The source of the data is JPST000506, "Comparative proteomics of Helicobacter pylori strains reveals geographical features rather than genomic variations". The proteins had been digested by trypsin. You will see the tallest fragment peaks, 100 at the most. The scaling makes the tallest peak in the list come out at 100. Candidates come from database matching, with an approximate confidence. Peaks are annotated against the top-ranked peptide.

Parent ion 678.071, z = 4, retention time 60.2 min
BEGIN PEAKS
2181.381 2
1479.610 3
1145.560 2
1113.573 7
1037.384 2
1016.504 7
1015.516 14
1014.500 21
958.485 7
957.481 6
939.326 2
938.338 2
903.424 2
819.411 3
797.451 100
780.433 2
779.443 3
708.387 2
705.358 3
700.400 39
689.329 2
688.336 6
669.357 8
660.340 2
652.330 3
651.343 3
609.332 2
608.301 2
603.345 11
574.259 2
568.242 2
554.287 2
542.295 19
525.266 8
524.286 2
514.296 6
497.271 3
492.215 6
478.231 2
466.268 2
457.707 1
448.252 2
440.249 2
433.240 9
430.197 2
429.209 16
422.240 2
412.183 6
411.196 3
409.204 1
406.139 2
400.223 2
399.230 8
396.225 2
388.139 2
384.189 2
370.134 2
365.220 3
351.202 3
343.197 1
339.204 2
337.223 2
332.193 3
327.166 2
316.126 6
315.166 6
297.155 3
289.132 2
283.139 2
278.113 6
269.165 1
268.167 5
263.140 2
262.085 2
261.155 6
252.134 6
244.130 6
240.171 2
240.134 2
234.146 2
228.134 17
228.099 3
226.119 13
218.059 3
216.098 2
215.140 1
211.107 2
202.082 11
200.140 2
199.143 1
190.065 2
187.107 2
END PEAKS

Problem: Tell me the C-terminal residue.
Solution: That is lysine (K).

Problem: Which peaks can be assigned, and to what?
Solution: 261.155: y2 +NK, 332.193: y3 +A, 433.240: y4 +T, 603.345: y6 +GL, 700.400: y7 +P, 797.451: y8 +P, 399.230: y8(2+), 957.481: y9 +C[Carbamidomethyl], 1014.500: y10 +G, 1113.573: y11 +V, 228.134: b2 +LN, 315.166: b3 +S, 429.209: b4 +N, 542.295: b5 +I, 705.358: b6 +Y, 244.130: y2-NH3, 779.443: y8-H2O, 211.107: b2-NH3, 297.155: b3-H2O, 411.196: b4-H2O, 412.183: b4-NH3, 524.286: b5-H2O, 525.266: b5-NH3, 688.336: b6-NH3, 903.424: b8-NH3, 1479.610: b14-H2O, 200.140: a2, 514.296: a5, 187.107: internal SV, 190.065: internal GC[Carbamidomethyl]-CO, 199.143: internal VV, 202.082: internal NS, 215.140: internal LT, 216.098: internal NT, 218.059: internal GC[Carbamidomethyl], 252.134: internal PPG, 262.085: internal C[Carbamidomethyl]T, 268.167: internal PGL, 278.113: internal YN, 316.126: internal NSN, 343.197: internal GSVV, 365.220: internal PPGL, 406.139: internal C[Carbamidomethyl]TGS, 440.249: internal PGLTA, 466.268: internal PPGLT, 478.231: internal SNIY, 958.485: y9 iso1

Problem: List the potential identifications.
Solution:
1. LNSNIYNTGDC[Carbamidomethyl]TGSVVGC[Carbamidomethyl]PPGLTANK (confident, 99%)

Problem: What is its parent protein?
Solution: Outer membrane protein (B0X41_04020, A0A2A6WMQ7, Helicobacter pylori), residues 41 to 66 (other genes whose proteins hold it: 23).

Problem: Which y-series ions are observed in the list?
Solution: y2, y3, y4, y6, y7, y8, y9, y10 and y11.

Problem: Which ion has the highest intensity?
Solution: m/z: 797.451 | Ion: y8 | Description: the last 8 residues (PPGLTANK), charge 1+

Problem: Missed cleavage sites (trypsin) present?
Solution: Zero.